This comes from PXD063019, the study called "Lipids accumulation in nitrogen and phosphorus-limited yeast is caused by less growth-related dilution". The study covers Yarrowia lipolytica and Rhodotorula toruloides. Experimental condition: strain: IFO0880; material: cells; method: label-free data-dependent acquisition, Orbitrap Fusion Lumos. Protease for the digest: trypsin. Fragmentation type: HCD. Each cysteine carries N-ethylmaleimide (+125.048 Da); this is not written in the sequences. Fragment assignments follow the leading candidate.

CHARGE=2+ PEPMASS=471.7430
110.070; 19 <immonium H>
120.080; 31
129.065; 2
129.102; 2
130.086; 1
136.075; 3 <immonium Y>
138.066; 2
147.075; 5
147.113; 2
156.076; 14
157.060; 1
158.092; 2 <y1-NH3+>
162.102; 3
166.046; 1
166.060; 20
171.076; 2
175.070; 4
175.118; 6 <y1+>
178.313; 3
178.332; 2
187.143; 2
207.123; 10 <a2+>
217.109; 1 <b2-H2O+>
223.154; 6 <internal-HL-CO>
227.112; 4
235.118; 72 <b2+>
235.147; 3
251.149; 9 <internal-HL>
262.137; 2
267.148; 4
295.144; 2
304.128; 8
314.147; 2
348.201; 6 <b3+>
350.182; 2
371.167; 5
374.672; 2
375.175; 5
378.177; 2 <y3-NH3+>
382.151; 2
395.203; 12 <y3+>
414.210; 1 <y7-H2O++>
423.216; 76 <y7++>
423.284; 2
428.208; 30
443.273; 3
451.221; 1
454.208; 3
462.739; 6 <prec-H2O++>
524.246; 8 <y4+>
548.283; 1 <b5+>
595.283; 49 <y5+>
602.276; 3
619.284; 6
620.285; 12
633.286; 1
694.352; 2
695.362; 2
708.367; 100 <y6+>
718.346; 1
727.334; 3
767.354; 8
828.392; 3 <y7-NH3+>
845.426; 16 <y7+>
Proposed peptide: PHLAEGYR
Probability correct: 99%
Mods: none | Formula: C42H63N13O12 | Calculated monoisotopic mass: 941.4719 Da | Cleavages seen: 6 of 7 | Termini: one end was not made by the enzyme | Order taken from the database: G6-Y7